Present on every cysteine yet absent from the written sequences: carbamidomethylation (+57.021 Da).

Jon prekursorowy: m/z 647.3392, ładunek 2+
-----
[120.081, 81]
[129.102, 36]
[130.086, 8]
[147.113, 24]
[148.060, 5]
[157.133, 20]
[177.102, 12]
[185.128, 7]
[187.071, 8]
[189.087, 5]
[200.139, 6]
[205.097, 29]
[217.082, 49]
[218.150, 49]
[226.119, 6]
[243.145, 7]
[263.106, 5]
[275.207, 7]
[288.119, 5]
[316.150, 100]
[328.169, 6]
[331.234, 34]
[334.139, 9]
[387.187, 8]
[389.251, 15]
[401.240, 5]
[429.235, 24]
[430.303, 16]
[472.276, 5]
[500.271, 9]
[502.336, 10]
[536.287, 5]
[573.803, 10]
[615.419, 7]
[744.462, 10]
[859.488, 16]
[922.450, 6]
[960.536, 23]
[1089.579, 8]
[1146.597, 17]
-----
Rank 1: FGETDELINKK (99%)
Modified residues: none
Precursor mass error: +2.0 ppm
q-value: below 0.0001
Observed mass: 1292.664 Da
Ions assigned: imm F (120.081), int(TD) (217.082), y1-H2O (129.102), b2 (205.097), y1 (147.113), y8 (960.536), y10 (1146.597), y7 (859.488), y3 (389.251), a2 (177.102), y6 (744.462), y10²⁺ (573.803), y4 (502.336), b3 (334.139), y1-NH3 (130.086), int(GE) (187.071), y9 (1089.579), y5 (615.419), int(NK) (243.145), y2 (275.207), y9-H2O²⁺ (536.287), int(GET) (288.119), int(TD-CO) (189.087)

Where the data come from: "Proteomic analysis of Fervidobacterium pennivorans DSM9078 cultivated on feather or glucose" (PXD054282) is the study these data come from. Taxon: Fervidobacterium pennivorans DSM 9078. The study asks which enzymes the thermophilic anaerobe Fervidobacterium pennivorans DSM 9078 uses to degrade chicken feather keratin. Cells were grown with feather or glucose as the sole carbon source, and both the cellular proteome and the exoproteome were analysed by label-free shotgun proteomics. Recorded for this sample: strain: DSM 9078; genome: CP003260. Protein digestion was performed with trypsin. Mass spectrometer used: Orbitrap Exploris 480.